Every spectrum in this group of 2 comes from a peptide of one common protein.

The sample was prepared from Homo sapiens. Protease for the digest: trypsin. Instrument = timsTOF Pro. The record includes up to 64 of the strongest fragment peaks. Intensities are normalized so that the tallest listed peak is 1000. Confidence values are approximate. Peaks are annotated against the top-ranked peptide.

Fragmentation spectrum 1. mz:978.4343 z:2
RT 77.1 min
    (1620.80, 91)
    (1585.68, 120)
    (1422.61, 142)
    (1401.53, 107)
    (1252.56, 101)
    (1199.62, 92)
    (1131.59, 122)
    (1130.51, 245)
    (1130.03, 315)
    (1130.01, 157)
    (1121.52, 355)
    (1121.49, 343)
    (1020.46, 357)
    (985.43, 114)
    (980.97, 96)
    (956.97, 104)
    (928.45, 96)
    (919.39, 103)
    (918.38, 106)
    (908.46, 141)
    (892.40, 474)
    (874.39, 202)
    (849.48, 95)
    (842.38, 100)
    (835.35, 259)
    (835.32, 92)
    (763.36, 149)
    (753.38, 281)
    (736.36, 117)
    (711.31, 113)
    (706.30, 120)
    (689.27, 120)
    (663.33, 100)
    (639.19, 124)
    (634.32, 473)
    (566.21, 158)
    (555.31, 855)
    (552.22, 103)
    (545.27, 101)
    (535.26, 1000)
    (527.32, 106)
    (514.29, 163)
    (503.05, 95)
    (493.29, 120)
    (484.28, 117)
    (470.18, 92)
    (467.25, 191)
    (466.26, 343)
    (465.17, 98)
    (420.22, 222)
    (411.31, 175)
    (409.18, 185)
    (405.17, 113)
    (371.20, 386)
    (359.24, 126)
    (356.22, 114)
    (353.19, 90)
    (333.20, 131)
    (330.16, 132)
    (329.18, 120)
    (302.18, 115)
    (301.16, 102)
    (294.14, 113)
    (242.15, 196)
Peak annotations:
y3+ +SWK 420.22
y4+ +D 535.26
y5+ +V 634.32
y6+ +E 763.36
y7+ +E 892.40
y8+ +Q 1020.46
y9+ +T 1121.52
y11+ +C(+47.98)E 1401.53
y13+ +LA 1585.68
b2+ +QL 242.15
b3+ +E 371.20
b4+ +L 484.28
b5+ +A 555.31
b6+ +C(+47.98) 706.30
b7+ +E 835.35
y7-H2O+ 874.39
b3-H2O+ 353.19
b4-H2O+ 466.26
b4-NH3+ 467.25
b6-NH3+ 689.27
b8-H2O+ 918.38
a5+ 527.32
int(ELAC(+47.98)) 465.17
Suggested sequence: QLELAC(+47.98)ETQEEVDSWK [90%]

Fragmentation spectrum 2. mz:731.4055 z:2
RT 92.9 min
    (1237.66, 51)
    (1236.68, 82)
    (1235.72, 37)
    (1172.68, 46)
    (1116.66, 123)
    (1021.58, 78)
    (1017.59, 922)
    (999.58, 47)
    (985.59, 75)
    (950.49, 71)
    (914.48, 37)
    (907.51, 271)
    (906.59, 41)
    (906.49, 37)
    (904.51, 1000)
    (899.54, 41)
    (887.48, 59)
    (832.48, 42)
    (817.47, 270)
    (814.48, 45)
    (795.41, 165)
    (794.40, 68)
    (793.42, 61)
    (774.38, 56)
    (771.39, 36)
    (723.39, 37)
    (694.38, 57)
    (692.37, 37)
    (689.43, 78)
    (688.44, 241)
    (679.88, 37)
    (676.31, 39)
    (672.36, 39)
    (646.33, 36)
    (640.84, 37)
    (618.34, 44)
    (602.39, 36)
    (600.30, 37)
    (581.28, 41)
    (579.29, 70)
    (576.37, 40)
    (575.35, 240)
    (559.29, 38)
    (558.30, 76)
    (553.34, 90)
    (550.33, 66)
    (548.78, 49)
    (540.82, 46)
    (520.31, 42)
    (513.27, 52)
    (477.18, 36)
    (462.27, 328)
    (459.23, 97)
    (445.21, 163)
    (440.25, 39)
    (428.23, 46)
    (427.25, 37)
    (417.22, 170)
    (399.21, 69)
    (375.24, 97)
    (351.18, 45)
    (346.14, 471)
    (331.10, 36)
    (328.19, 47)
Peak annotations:
y3+ +TVR 375.24
y4+ +S 462.27
y5+ +I 575.35
y6+ +L 688.44
y7+ +E 817.47
y8+ +S 904.51
y9+ +I 1017.59
y10+ +V 1116.66
b3+ +VDM 346.14
b4+ +V 445.21
b5+ +I 558.30
b7+ +SE 774.38
y8-NH3+ 887.48
y9-H2O+ 999.58
y10-NH3++ 550.33
a4+ 417.22
int(DMVI) 459.23
Suggested sequence: VDMVISELISTVR [99%]

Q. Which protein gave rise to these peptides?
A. Dynamin-1 (DNM1, Q05193).

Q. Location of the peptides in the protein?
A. VDMVISELISTVR (428-440), QLELACETQEEVDSWK (602-617).

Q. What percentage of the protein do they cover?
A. The covered part amounts to 29 of 864 residues (3%).